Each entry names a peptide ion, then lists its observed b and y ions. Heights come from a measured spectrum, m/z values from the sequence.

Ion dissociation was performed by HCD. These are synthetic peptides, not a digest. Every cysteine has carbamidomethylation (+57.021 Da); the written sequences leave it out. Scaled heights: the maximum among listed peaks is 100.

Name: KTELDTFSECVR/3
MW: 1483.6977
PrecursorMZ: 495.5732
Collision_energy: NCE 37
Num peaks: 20
175.119 21 y1
217.613 1 y3²⁺
230.150 3 b2
274.187 9 y2
294.155 1 b5²⁺
325.650 1 y5²⁺
344.679 1 b6²⁺
359.193 5 b3
399.184 1 y6²⁺
434.218 40 y3
472.277 8 b4
563.261 32 y4
587.304 16 b5
650.293 100 y5
688.351 15 b6
797.361 10 y6
835.420 2 b7
898.409 1 y7
922.452 1 b8
1013.436 1 y8

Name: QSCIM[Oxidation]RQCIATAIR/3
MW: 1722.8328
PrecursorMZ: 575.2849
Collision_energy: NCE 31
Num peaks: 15
175.119 30 y1
216.098 6 b2
288.203 6 y2
359.240 6 y3
396.678 6 b6²⁺
460.288 29 y4
460.707 10 b7²⁺
531.325 100 y5
544.803 40 y9²⁺
618.321 64 y10²⁺
644.409 25 y6
674.863 26 y11²⁺
754.878 30 y12²⁺
798.394 26 y13²⁺
932.498 11 y8

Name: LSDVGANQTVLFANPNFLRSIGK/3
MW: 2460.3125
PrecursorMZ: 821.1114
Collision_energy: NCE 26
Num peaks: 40
147.113 3 y1
201.123 21 b2
204.134 9 y2
316.150 72 b3
317.218 2 y3
404.250 2 y4
415.219 14 b4
472.240 5 b5
516.303 14 y9²⁺
543.277 6 b6
560.352 3 y5
573.325 5 y10²⁺
608.844 7 y11²⁺
657.320 3 b7
673.436 3 y6
682.378 12 y12²⁺
738.920 16 y13²⁺
785.379 4 b8
788.454 11 y14²⁺
820.504 3 y7
838.978 23 y15²⁺
886.427 2 b9
903.007 15 y16²⁺
934.547 2 y8
960.029 34 y17²⁺
985.495 3 b10
995.547 19 y18²⁺
1024.058 100 y19²⁺
1029.542 2 b19²⁺
1031.600 21 y9
1073.592 13 y20²⁺
1098.579 2 b11
1131.105 19 y21²⁺
1145.643 10 y10
1174.621 16 y22²⁺
1216.680 10 y11
1363.748 10 y12
1476.832 9 y13
1575.901 1 y14
1676.948 1 y15

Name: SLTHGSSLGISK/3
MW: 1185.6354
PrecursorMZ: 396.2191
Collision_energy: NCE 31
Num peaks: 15
147.113 55 y1
201.123 34 b2
234.145 100 y2
347.229 16 y3
404.250 94 y4
443.243 80 y9²⁺
493.767 51 y10²⁺
496.251 16 b5
517.334 11 y5
550.309 19 y11²⁺
583.283 12 b6
604.366 8 y6
670.315 29 b7
748.420 56 y8
840.421 9 b9

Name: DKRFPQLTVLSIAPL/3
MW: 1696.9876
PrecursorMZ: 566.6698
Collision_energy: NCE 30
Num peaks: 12
132.102 9 y1
229.155 100 y2
300.192 6 y3
493.775 4 b8²⁺
543.309 9 b9²⁺
599.851 7 b10²⁺
643.367 16 b11²⁺
699.909 5 b12²⁺
735.427 5 b13²⁺
772.410 2 b6
986.542 2 b8
1285.726 1 b11

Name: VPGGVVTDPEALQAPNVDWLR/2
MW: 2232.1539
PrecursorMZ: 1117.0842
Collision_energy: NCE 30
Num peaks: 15
175.119 10 y1
311.171 29 b4
410.240 55 b5
474.282 18 y3
509.308 17 b6
725.383 51 b8
899.473 46 y7
970.510 36 y8
1067.550 26 y20²⁺
1098.569 27 y9
1135.599 15 b12
1508.786 100 y13
1623.812 17 y14
1724.860 25 y15
1823.929 11 y16

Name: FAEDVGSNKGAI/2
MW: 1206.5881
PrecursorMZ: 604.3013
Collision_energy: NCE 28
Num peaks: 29
132.102 20 y1
203.139 8 y2
219.113 75 b2
260.160 2 y3
323.680 1 y7²⁺
348.155 21 b3
373.214 2 y8²⁺
388.255 7 y4
430.727 1 y9²⁺
463.182 39 b4
474.725 1 b9²⁺
495.249 6 y10²⁺
502.298 7 y5
503.235 5 b10²⁺
530.767 3 y11²⁺
538.754 9 b11²⁺
562.251 16 b5
589.330 15 y6
619.272 3 b6
646.352 100 y7
706.304 1 b7
745.420 24 y8
820.347 1 b8
860.447 27 y9
948.442 1 b9
989.490 28 y10
1005.464 4 b10
1060.527 8 y11
1076.501 12 b11

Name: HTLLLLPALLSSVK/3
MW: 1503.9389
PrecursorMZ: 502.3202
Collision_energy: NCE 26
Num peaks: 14
147.113 2 y1
239.114 2 b2
352.198 3 b3
407.755 100 y8²⁺
420.245 7 y4
464.297 2 y9²⁺
465.282 16 b4
533.329 13 y5
578.366 74 b5
646.413 20 y6
691.450 27 b6
717.451 16 y7
814.503 78 y8
859.540 3 b8

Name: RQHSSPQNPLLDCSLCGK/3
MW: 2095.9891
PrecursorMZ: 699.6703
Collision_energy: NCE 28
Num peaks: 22
147.113 39 y1
204.134 22 y2
364.165 24 y3
411.204 57 b7²⁺
422.226 14 b3
468.226 100 b8²⁺
516.752 44 b9²⁺
564.281 21 y5
573.294 27 b10²⁺
581.783 39 y10²⁺
596.290 50 b5
687.350 33 b12²⁺
724.312 34 y6
751.361 15 y13²⁺
767.365 16 b13²⁺
821.401 23 b7
839.339 69 y7
935.444 68 b8
947.438 13 b16²⁺
952.423 90 y8
1065.507 23 y9
1162.559 71 y10

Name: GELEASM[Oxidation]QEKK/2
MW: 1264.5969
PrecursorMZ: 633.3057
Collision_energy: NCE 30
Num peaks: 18
147.113 57 y1
187.071 69 b2
275.208 25 y2
300.155 49 b3
404.250 7 y3
419.210 15 y7²⁺
429.198 16 b4
483.732 29 y8²⁺
500.235 4 b5
532.309 8 y4
540.274 100 y9²⁺
604.795 8 y10²⁺
679.344 12 y5
766.376 61 y6
837.413 93 y7
966.456 72 y8
991.404 7 b9
1079.540 31 y9

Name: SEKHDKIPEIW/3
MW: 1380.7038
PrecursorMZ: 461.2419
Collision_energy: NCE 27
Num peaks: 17
205.097 83 y1
217.082 3 b2
241.622 1 b4²⁺
318.181 7 y2
345.177 1 b3
363.182 1 b6²⁺
419.725 8 b7²⁺
468.251 7 b8²⁺
519.274 7 y8²⁺
532.772 97 b9²⁺
544.277 2 y4
583.322 6 y9²⁺
589.314 100 b10²⁺
597.263 5 b5
725.358 5 b6
838.442 30 b7
1064.537 8 b9

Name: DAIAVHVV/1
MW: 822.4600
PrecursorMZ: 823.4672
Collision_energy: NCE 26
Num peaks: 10
300.155 7 b3
354.214 78 y3
371.193 29 b4
453.282 15 y4
470.261 21 b5
524.319 10 y5
607.320 94 b6
637.403 3 y6
706.388 100 b7
708.440 5 y7

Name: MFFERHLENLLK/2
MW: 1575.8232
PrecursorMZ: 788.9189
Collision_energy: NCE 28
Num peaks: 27
147.113 12 y1
260.197 20 y2
279.116 5 b2
373.281 5 y3
426.185 2 b3
481.239 2 b7²⁺
487.324 14 y4
511.809 4 y8²⁺
545.761 7 b8²⁺
555.227 1 b4
602.782 68 b9²⁺
616.366 7 y5
649.864 5 y10²⁺
659.324 100 b10²⁺
711.328 5 b5
715.866 34 b11²⁺
723.399 3 y11²⁺
729.451 3 y6
848.387 5 b6
866.509 4 y7
961.471 8 b7
1022.611 2 y8
1090.514 16 b8
1204.557 7 b9
1298.722 2 y10
1317.641 13 b10
1430.725 12 b11

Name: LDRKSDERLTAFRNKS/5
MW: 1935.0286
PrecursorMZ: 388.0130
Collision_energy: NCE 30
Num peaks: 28
106.050 25 y1
229.118 8 b2
234.145 4 y2
300.677 3 b5²⁺
326.182 2 y5²⁺
334.177 2 b8³⁺
358.190 16 b6²⁺
361.701 3 y6²⁺
364.881 7 y9³⁺
385.219 2 b3
407.895 100 y10³⁺
412.225 5 y7²⁺
429.233 4 b11³⁺
446.237 7 y11³⁺
475.248 4 y12³⁺
478.256 3 b12³⁺
500.762 2 b8²⁺
504.289 10 y4
513.314 3 b4
530.290 11 b13³⁺
608.322 4 y15³⁺
611.339 6 y10²⁺
651.357 7 y5
668.852 3 y11²⁺
712.368 2 y12²⁺
715.373 5 b6
722.394 4 y6
823.442 2 y7